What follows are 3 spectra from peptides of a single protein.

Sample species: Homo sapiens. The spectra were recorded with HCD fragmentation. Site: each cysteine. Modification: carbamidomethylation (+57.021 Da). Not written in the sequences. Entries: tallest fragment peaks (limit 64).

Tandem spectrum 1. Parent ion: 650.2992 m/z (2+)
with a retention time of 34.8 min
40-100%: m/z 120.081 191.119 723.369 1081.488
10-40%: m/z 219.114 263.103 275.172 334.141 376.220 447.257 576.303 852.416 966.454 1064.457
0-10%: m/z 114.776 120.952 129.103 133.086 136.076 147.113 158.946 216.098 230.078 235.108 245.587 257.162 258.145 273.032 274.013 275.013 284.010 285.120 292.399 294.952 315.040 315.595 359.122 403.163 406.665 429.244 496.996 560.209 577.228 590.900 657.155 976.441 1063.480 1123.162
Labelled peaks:
147.11,y1
275.17,y2
376.22,y3
447.26,y4
576.30,y5
723.37,y6
852.42,y7
966.45,y8
1081.49,y9
219.11,b2
334.14,b3
577.23,b5
129.10,y1-18
257.16,y2-18
258.15,y2-17
429.24,y4-18
1063.48,y9-18
1064.46,y9-17
191.12,a2
230.08,internal DN
235.11,internal FD-28
263.10,internal FD
359.12,internal DNE
120.08,F immonium
What it could be:
1) AFDNEFEATQK (prob. 0.99)

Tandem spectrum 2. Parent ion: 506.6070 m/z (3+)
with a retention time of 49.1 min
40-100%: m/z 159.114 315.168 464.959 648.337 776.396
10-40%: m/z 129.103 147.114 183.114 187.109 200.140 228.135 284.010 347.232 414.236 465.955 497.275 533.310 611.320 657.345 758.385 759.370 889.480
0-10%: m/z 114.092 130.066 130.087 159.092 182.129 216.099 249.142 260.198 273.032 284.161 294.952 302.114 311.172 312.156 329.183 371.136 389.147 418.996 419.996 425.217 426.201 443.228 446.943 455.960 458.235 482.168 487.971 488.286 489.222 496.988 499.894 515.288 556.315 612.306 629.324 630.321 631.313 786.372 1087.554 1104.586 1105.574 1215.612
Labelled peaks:
147.11,y1
260.20,y2
347.23,y3
533.31,y4
648.34,y5
776.40,y6
889.48,y7
187.11,b2
315.17,b3
414.24,b4
515.29,b5
629.32,b6
129.10,y1-18
130.09,y1-17
631.31,y5-17
758.39,y6-18
759.37,y6-17
1087.55,y9-17
657.35,y11-18^2
497.28,b5-18
611.32,b6-18
612.31,b6-17
159.11,a2
200.14,internal VQ-28
216.10,internal TN
228.14,internal VQ
302.11,internal DW
311.17,internal QVT-18
329.18,internal QVT
371.14,internal DWS-18
389.15,internal DWS
443.23,internal QVTN
159.09,W immonium
What it could be:
1) SVQVTNIQDWSLK (prob. 0.99)

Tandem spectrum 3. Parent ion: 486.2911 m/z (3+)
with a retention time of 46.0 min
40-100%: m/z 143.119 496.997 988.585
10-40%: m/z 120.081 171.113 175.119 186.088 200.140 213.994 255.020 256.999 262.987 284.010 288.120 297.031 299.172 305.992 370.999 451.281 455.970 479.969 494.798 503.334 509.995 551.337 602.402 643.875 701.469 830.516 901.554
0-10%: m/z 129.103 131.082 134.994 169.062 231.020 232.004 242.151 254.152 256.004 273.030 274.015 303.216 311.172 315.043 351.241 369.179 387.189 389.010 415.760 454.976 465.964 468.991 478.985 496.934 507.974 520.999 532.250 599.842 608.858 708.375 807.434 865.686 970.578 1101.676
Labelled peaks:
175.12,y1
303.22,y2
503.33,y4
602.40,y5
701.47,y6
351.24,y6^2
830.52,y7
415.76,y7^2
901.55,y8
451.28,y8^2
988.59,y9
494.80,y9^2
1101.68,y10
551.34,y10^2
643.88,y12^2
171.11,b2
242.15,b3
200.14,y3-17^2
970.58,y9-18
599.84,y11-17^2
143.12,a2
186.09,internal AN
288.12,internal SAE
299.17,internal IAN
387.19,internal SAEV
What it could be:
1) GIANLSAEVVSLKR (prob. 0.99)

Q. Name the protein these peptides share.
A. Nuclear factor interleukin-3-regulated protein (NFIL3, Q16649).

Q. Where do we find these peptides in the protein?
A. AFDNEFEATQK (340-350), SVQVTNIQDWSLK (382-394), GIANLSAEVVSLKR (436-449).

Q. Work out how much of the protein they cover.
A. Together they cover 38 out of 462 residues (8%).